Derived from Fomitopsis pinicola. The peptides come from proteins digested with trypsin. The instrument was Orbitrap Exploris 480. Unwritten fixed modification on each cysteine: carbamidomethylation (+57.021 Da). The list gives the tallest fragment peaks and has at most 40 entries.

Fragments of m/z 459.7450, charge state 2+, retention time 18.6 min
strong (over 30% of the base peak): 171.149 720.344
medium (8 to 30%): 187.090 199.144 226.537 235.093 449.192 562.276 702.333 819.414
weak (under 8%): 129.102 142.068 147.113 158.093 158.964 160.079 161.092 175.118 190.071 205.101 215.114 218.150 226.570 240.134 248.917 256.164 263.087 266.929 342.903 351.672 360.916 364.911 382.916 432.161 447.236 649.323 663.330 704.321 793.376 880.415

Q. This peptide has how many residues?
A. The peptide has 9 residues.

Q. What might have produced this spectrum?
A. VVGTIGCGR
Probability correct: 99%

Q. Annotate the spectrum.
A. y1-NH3 158.09, a2 171.15, y1 175.12, b2 199.14, y2-NH3 215.11, b3 256.16, y7-H2O++ 351.67, y4-NH3 432.16, y4 449.19, y5 562.28, y7-H2O 702.33, y7 720.34, y8 819.41